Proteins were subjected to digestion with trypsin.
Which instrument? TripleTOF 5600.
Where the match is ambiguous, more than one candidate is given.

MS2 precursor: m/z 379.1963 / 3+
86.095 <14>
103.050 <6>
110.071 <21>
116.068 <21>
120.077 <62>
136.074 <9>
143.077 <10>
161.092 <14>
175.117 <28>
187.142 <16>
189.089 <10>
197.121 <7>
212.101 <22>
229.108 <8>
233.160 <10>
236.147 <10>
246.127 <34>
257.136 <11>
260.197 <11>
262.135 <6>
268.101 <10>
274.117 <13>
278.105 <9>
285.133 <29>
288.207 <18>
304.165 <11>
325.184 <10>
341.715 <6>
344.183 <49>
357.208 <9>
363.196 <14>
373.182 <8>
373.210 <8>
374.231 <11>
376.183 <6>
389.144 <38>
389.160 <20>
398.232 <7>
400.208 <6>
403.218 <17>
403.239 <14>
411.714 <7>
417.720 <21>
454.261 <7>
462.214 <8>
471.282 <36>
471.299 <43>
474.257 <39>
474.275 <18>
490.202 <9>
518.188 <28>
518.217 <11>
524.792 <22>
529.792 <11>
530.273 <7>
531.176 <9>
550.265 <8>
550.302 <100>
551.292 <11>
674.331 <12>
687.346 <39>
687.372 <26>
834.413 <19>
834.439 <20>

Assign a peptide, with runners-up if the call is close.
STLFHFVER
Conf.: 90%

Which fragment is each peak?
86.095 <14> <imm(L/I)>
103.050 <6> <?>
110.071 <21> <imm(H)>
116.068 <21> <?>
120.077 <62> <?>
136.074 <9> <?>
143.077 <10> <?>
161.092 <14> <a2>
175.117 <28> <y1>
187.142 <16> <?>
189.089 <10> <b2>
197.121 <7> <?>
212.101 <22> <?>
229.108 <8> <?>
233.160 <10> <?>
236.147 <10> <?>
246.127 <34> <?>
257.136 <11> <?>
260.197 <11> <?>
262.135 <6> <?>
268.101 <10> <?>
274.117 <13> <?>
278.105 <9> <?>
285.133 <29> <?>
288.207 <18> <?>
304.165 <11> <y2>
325.184 <10> <?>
341.715 <6> <?>
344.183 <49> <y5++>
357.208 <9> <?>
363.196 <14> <?>
373.182 <8> <?>
373.210 <8> <?>
374.231 <11> <?>
376.183 <6> <?>
389.144 <38> <?>
389.160 <20> <?>
398.232 <7> <?>
400.208 <6> <?>
403.218 <17> <?>
403.239 <14> <?>
411.714 <7> <?>
417.720 <21> <y6++>
454.261 <7> <?>
462.214 <8> <?>
471.282 <36> <?>
471.299 <43> <?>
474.257 <39> <y7++>
474.275 <18> <?>
490.202 <9> <?>
518.188 <28> <?>
518.217 <11> <?>
524.792 <22> <y8++>
529.792 <11> <?>
530.273 <7> <?>
531.176 <9> <?>
550.265 <8> <?>
550.302 <100> <y4>
551.292 <11> <?>
674.331 <12> <?>
687.346 <39> <y5>
687.372 <26> <?>
834.413 <19> <y6>
834.439 <20> <?>

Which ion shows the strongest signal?
What appears at m/z 550.302 is y4, namely the last 4 residues (FVER), charge 1+.